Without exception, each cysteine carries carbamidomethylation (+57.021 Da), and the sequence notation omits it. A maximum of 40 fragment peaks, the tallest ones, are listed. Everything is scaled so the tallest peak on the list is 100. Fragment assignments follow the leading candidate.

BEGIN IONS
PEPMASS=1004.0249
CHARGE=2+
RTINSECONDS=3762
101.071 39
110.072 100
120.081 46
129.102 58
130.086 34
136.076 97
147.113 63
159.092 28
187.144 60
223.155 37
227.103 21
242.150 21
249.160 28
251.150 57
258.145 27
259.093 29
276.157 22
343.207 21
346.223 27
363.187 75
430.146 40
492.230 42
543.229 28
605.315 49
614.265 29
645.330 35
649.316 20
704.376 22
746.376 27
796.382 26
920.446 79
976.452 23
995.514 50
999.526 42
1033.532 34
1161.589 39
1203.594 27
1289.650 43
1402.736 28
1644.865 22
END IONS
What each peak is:
m/z 136.076: immonium Y
m/z 920.446: b8
m/z 363.187: y3
m/z 147.113: y1
m/z 129.102: y1-H2O
m/z 995.514: p-NH3^2
m/z 605.315: y5
m/z 1289.650: b11
m/z 492.230: y4
m/z 1161.589: b10
m/z 101.071: immonium Q
m/z 645.330: b11^2
m/z 1033.532: b9
m/z 130.086: y1-NH3
m/z 1402.736: b12
m/z 258.145: y2-H2O
m/z 1644.865: b14
m/z 704.376: b6
m/z 276.157: y2
m/z 242.150: int LQ
Peptide: RLEAAYTDLQQILESEK, firm
Modified residues: none | Chemical formula: C87H143N23O31 | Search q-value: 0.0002 | Taxon: Mus musculus | Precursor neutral mass: 2006.035 Da

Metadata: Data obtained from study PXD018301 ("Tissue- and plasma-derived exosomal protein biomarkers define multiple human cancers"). The study's record names Homo sapiens and Mus musculus. Conditions of this sample: strain: 4T1 (breast cancer cell line); material: exosomes from cell culture supernatant; extract: sequential ultracentrifugation, tryptic digest. The peptides result from digestion with trypsin. Note that fragmentation was by HCD.